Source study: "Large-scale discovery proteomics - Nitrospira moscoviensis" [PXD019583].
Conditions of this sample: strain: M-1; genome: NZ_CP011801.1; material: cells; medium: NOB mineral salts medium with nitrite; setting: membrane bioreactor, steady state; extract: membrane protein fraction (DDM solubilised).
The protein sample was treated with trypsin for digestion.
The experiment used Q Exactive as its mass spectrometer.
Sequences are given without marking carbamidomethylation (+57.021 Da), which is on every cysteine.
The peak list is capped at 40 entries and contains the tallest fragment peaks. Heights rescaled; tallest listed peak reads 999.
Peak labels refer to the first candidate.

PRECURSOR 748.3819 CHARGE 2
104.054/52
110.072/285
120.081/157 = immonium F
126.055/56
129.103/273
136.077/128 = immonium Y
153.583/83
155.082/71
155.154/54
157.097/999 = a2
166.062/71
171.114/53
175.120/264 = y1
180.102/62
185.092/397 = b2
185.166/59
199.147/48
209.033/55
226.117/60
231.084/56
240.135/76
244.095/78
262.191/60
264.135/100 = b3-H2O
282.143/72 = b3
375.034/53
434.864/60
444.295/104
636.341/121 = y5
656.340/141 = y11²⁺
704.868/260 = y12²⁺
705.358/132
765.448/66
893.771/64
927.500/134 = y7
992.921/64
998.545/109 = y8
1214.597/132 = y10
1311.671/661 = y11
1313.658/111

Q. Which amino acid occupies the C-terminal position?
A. Arginine, R.

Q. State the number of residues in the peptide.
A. Number of residues: 13.

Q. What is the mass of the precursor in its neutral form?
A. The expression (m/z − 1.00728) × 2 evaluates to 1494.749 Da.

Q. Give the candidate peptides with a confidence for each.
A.
1. SPPSEAYKQFVSR	99%

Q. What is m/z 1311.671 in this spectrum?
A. At m/z 1311.671: y11, corresponding to the last 11 residues (PSEAYKQFVSR), charge 1+.